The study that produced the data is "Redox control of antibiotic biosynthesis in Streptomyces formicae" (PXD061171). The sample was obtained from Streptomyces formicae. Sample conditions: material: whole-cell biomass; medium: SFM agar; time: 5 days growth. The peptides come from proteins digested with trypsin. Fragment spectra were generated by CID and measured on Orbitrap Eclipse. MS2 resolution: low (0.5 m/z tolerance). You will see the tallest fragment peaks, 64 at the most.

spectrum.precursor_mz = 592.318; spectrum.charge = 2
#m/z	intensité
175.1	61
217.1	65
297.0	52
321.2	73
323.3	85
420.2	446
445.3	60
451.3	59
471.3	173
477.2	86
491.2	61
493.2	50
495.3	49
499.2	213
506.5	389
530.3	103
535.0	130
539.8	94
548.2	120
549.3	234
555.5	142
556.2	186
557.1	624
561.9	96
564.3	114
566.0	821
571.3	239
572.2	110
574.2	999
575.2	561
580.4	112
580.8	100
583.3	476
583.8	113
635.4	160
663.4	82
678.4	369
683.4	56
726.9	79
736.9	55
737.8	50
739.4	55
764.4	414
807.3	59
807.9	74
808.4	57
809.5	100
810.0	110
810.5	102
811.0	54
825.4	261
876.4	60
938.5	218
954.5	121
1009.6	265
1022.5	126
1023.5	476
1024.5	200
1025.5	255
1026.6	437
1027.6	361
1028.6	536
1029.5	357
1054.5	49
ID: [TMTpro]-DEEFLAR (99%)
Formula: C46[13C]7H83N11[15N]2O17
Monoisotopic mass: 1182.6205 Da
Intensity explained: 26%
Residues the ladder does not order: none
Explained peaks:
175.1: y1
420.2: b1
506.5: y4
549.3: b2
583.3: prec-H2O^2+
635.4: y5
678.4: b3
764.4: y6
807.3: b4-H2O
825.4: b4
938.5: b5
1009.6: b6